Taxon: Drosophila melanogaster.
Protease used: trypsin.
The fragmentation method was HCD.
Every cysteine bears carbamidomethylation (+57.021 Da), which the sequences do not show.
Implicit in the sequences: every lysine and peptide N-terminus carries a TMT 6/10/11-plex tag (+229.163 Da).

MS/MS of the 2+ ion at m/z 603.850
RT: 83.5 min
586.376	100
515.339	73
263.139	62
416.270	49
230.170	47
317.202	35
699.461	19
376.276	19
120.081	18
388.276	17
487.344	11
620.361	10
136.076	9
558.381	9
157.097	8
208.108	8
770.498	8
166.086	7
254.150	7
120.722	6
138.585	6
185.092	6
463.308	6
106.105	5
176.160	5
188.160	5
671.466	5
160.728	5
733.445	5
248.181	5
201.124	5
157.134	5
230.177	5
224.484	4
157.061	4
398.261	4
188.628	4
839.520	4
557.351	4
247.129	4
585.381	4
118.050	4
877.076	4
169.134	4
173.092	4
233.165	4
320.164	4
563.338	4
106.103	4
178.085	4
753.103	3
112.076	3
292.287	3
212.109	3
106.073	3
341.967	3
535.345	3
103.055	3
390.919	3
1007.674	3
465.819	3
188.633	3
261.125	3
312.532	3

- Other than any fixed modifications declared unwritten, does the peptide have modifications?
  No, there is none to report.

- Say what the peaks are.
  166.086	y1
263.139	y2
317.202	b1
416.270	b2
515.339	b3
586.376	b4
699.461	b5
770.498	b6
398.261	b2-H2O
839.520	b7-H2O
388.276	a2
487.344	a3
558.381	a4
671.466	a5
157.097	internal SP-CO
185.092	internal SP
120.081	F immonium
230.170	whole tag

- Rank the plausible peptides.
  SVVAIASSPF (prob. 99%)

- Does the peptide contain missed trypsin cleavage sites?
  Missed sites: 0.